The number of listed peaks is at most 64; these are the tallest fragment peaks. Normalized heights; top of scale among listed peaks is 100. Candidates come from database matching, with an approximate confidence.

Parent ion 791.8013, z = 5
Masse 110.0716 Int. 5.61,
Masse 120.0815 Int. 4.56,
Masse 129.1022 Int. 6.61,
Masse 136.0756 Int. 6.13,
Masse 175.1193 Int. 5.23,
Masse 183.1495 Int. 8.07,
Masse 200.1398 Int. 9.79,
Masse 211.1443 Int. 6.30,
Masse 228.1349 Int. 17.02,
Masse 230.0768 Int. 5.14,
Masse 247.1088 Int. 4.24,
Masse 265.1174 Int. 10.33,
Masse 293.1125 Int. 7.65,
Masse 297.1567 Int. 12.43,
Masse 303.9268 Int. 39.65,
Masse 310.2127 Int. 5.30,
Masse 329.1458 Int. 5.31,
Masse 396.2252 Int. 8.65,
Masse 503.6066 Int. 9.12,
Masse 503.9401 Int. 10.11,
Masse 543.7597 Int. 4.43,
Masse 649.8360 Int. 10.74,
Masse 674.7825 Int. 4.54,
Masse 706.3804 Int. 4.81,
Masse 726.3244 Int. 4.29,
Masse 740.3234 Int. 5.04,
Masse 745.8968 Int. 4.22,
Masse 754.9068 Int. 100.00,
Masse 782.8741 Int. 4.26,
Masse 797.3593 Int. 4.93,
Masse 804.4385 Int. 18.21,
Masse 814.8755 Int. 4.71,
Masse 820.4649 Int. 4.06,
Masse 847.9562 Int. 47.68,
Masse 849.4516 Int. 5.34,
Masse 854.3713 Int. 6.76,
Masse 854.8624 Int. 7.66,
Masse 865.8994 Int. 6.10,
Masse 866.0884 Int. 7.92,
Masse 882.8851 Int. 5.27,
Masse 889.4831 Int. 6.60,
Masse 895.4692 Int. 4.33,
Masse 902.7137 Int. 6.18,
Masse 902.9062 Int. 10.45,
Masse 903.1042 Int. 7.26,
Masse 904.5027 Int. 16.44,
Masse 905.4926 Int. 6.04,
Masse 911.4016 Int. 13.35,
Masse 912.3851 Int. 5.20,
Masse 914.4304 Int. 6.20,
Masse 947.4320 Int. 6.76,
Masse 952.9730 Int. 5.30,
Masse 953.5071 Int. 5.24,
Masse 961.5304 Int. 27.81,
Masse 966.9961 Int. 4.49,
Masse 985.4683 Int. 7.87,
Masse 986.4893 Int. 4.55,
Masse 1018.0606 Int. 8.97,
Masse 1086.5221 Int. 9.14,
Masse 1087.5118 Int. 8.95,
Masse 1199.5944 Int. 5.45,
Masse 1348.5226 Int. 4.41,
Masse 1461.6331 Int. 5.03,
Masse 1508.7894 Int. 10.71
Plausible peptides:
1. EYLQC(cam)LHFDC(cam)LLDGGVINLSVPIVLTATHEDKER, 99%
Molecular formula: C174H276N46O55S2 | Share of listed intensity explained: 69% | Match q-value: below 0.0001 | Taxon: Mus musculus | Observed mass: 3953.970 Da | Order not shown by the fragments: E1-Y2, L3-L11, L12-D13, T28-E33
Assigned peaks:
| m/z | ion |
|---|---|
| 110.0716 | imm. H |
| 120.0815 | imm. F |
| 136.0756 | imm. Y |
| 175.1193 | y1 |
| 183.1495 | int(PI-CO) |
| 200.1398 | int(IN-CO) |
| 211.1443 | int(PI) |
| 228.1349 | int(IN) |
| 230.0768 | int(DGG) |
| 265.1174 | a2 |
| 293.1125 | b2 |
| 310.2127 | int(VPI) |
| 329.1458 | int(DGGV) |
| 503.6066 | y13^3 |
| 503.9401 | y13^3 13C |
| 543.7597 | y9^2 |
| 649.8360 | y11^2 |
| 674.7825 | b10-H2O^2 |
| 706.3804 | y12^2 |
| 740.3234 | b11^2 |
| 745.8968 | y13-H2O^2 |
| 754.9068 | y13^2 |
| 804.4385 | y14^2 |
| 847.9562 | y15^2 |
| 854.3713 | b13^2 |
| 882.8851 | b14^2 |
| 904.5027 | y16^2 |
| 911.4016 | b15^2 |
| 914.4304 | y7 |
| 961.5304 | y17^2 |
| 985.4683 | y8 |
| 1018.0606 | y18^2 |
| 1086.5221 | y9 |
| 1199.5944 | y10 |
| 1348.5226 | b10-H2O |
| 1461.6331 | b11-H2O |
| 1508.7894 | y13 |

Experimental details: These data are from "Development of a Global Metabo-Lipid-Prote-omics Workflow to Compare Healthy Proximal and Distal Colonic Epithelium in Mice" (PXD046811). The sample was prepared from Mus musculus. The protease here was trypsin. Fragmentation by HCD; spectra measured on Q Exactive HF-X.